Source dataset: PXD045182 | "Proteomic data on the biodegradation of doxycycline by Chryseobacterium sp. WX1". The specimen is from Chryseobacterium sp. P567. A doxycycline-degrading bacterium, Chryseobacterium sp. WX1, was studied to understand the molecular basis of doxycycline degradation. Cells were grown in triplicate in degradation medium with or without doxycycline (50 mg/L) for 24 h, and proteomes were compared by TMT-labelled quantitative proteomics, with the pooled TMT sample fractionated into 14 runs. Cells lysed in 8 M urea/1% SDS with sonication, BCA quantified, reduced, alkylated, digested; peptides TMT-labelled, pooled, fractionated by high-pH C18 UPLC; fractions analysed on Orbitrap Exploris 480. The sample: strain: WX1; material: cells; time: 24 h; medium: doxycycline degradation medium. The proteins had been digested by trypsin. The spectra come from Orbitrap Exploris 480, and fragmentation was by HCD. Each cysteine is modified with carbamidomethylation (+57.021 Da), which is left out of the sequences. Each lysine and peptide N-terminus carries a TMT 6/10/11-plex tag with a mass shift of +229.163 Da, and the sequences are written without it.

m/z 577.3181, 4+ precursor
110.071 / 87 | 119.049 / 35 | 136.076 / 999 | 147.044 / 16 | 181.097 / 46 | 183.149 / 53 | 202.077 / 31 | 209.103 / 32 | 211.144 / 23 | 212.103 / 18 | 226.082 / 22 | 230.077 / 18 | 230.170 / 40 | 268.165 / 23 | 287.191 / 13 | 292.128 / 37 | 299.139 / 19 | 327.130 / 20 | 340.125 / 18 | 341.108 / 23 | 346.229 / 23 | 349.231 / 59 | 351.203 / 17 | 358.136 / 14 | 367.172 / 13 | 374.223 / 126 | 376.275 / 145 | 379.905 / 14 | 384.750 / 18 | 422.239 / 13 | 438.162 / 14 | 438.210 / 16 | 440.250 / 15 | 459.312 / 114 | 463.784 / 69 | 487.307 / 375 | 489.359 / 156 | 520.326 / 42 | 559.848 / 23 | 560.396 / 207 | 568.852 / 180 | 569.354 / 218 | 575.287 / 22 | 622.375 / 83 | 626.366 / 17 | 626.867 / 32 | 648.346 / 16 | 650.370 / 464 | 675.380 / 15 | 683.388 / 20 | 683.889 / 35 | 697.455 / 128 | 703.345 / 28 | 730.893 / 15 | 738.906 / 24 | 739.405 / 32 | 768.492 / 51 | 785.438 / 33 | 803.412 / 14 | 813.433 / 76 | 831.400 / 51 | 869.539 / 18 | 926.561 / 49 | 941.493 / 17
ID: GSIYYQNDPLGTAHAIK [60%]; else GSLYYQNDPLGTAHAIK [40%]
Leucine and isoleucine cannot be told apart here.
Assignments, taking the likeliest candidate: y1 (376.275), y2 (489.359), y3 (560.396), y4 (697.455), y4 2+ (349.231), y5 (768.492), y5 2+ (384.750), y6 (869.539), y7 (926.561), y7 2+ (463.784), y8 2+ (520.326), y9 2+ (568.852), y10 2+ (626.366), y11 2+ (683.388), b1 (287.191), b2 (374.223), b3 (487.307), b4 (650.370), b5 (813.433), b6 (941.493), y9-H2O 2+ (559.848), y12-NH3 2+ (738.906), a2 (346.229), a3 (459.312), a4 (622.375), a5 (785.438), internal PL-CO (183.149), internal AH (209.103), internal PL (211.144), internal ND (230.077), internal PLG (268.165), internal YQ (292.128), internal NDP (327.130), internal QND (358.136), internal GTAH (367.172), internal PLGTA (440.250), immonium H (110.071), immonium Y (136.076), intact tag (230.170), y9 2+ 13C (569.354), y12-NH3 2+ 13C (739.405)